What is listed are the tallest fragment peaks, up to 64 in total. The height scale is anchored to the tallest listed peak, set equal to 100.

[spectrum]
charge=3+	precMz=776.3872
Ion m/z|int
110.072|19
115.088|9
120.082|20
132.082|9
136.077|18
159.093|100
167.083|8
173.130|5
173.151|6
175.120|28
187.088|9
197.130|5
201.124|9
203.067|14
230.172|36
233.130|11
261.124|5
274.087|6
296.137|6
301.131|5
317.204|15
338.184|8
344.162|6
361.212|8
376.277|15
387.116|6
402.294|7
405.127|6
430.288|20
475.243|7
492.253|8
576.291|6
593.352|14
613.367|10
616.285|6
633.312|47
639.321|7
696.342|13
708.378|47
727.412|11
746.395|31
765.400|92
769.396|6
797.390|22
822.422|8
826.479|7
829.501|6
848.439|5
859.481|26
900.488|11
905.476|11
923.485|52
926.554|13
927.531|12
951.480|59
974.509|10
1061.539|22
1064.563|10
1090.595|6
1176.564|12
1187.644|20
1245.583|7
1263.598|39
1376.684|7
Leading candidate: (tmt)-SIYDGWISDSDLIGTHYR
ID confidence: 99%
Modifications: a TMT 6/10/11-plex tag on the N-terminus; Chemical formula: C102[13C]4H156N25[15N]O33; Precursor error: -1.5 ppm; Explained intensity: 72%; Cleavages seen: 17 of 17; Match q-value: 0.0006; Measured neutral mass: 2326.140 Da; Order not shown by the fragments: none
Fragment assignments:
110.072: imm H
136.077: imm Y
159.093: imm W
173.130: internal IS-CO
175.120: y1
201.124: internal IS
203.067: internal SD
230.172: whole tag
296.137: internal GTH
301.131: internal HY
317.204: b1
338.184: y2
402.294: a2
405.127: internal SDSD
430.288: b2
475.243: y3
576.291: y4
593.352: b3
616.285: y5-NH3
633.312: y5
708.378: b4
746.395: y6
765.400: b5
859.481: y7
923.485: a6
951.480: b6
974.509: y8
1061.539: y9
1064.563: b7
1176.564: y10
1245.583: y11-H2O
1263.598: y11
1376.684: y12

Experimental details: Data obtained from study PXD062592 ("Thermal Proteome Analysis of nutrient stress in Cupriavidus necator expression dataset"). Sample from Cupriavidus necator H16. Recorded for this sample: strain: H16; material: cells. The protease here was trypsin. MS instrument: Q Exactive. Where isotope peaks gave a fragment's charge, it was converted to its singly charged m/z.